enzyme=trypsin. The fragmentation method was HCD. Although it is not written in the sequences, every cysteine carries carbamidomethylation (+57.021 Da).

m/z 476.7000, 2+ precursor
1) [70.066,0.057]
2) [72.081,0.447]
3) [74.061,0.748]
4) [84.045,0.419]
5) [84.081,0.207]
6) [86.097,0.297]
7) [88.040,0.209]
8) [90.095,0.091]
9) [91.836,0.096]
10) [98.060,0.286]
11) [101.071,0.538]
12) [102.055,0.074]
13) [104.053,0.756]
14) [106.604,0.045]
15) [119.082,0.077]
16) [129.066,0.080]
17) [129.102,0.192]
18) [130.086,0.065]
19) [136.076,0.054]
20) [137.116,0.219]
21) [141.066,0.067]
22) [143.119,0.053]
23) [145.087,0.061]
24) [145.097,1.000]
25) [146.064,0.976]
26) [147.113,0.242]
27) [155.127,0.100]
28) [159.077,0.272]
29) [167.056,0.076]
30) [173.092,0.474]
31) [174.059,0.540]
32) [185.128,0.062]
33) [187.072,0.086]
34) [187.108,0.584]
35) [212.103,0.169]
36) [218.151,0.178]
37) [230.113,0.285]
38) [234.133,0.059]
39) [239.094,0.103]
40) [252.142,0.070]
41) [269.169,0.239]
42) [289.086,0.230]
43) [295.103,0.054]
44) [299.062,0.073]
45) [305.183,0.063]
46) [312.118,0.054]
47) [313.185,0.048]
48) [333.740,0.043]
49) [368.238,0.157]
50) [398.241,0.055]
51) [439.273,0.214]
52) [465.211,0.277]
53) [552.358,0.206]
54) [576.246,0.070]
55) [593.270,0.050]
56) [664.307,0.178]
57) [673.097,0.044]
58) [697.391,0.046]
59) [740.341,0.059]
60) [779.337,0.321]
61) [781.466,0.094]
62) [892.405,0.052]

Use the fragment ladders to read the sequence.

Converting the precursor at m/z 476.7000 (2+) to neutral mass gives 951.385 Da.

y ions, from the C-terminus, starting at water plus a proton (19.018):
y1 147.113: +128.095 = K
y2 218.151: +71.038 = A
y3 305.183: +87.032 = S
y4 465.211: +160.028 = C(+57.02)
y5 593.270: +128.059 = Q
y6 664.307: +71.037 = A
y7 779.337: +115.030 = D
How far from the last y ion to MH+? 173.06 = M with the terminal +42.01

b series, N-terminal residue first, counted from a proton (1.007):
b1 174.059: +173.052 = M with the terminal +42.01
b2 289.086: +115.027 = D

The matching peptide is [Acetyl]-MDAQCSAK; 951.379 Da is its calculated mass.

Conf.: fairly high
Ion assignments:
m/z 147.113: y1
m/z 218.151: y2
m/z 305.183: y3
m/z 465.211: y4
m/z 593.270: y5
m/z 664.307: y6
m/z 779.337: y7
m/z 174.059: b1
m/z 289.086: b2
m/z 129.102: y1-18
m/z 130.086: y1-17
m/z 576.246: y5-17
m/z 146.064: a1
m/z 84.045: imm. Q-17
m/z 84.081: imm. K-17
m/z 88.040: imm. D
m/z 101.071: imm. Q
m/z 104.053: imm. M